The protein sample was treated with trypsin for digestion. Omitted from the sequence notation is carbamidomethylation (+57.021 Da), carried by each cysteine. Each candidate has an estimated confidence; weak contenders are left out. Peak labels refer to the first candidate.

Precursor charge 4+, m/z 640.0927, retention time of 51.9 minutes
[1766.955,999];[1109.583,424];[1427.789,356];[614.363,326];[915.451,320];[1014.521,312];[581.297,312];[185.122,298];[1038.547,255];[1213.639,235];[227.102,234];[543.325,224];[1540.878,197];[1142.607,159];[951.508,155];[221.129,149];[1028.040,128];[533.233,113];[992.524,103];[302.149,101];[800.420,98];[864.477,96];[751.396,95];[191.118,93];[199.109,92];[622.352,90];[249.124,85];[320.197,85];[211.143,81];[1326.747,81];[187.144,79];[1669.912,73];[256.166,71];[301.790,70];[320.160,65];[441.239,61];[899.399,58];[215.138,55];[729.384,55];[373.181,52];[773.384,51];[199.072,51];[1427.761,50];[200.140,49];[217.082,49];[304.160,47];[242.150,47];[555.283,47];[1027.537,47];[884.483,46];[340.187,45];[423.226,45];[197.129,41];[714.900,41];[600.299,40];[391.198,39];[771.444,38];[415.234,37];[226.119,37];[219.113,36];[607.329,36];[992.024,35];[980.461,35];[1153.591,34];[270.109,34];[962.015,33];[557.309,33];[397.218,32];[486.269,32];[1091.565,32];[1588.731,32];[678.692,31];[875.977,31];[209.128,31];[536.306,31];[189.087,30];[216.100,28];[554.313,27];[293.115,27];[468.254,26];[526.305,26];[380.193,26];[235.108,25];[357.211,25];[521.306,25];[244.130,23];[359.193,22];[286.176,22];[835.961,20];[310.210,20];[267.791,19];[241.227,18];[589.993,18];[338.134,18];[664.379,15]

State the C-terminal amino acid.
Lysine, written K.

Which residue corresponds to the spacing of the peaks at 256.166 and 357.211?
For a gap of 101.045, the match is threonine (T), with residue mass 101.048.

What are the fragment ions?
187.144: IT-CO internal, 189.087: SE-CO internal, 191.118: FA-CO internal, 197.129: IT-H2O internal, 199.072: SE-H2O internal, 199.109: EP-CO internal, 200.140: AK internal, 215.138: IT internal, 217.082: SE internal, 219.113: FA internal, 221.129: TF-CO internal, 226.119: AAT-H2O internal, 227.102: EP internal, 244.130: AAT internal, 249.124: TF internal, 256.166: b3, 286.176: TIA internal, 302.149: ATF-H2O internal, 320.160: ATF internal, 340.187: PEI internal, 357.211: b4, 391.198: AATF internal, 397.218: PNGK internal, 486.269: b5-H2O, 526.305: y5-NH3, 543.325: y5, 557.309: y16+++, 607.329: y12++, 614.363: y6, 729.384: y7, 773.384: b8-H2O, 800.420: y8, 915.451: y9, 992.024: y19++, 1014.521: y10, 1027.537: y20++, 1142.607: y11, 1213.639: y12, 1326.747: y13, 1427.789: y14, 1540.878: y15, 1669.912: y16, 1766.955: y17

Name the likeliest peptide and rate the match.
LAATFASEPEITIAKVDADAPNGKK - near certain
Likely co-fragmented peptide: AVASSLETNFLK/2 at m/z 640.35, with 242.150: b3, 521.306: y4, 622.352: y5, 751.396: y6, 864.477: y7, 951.508: y8, 1038.547: y9, 1109.583: y10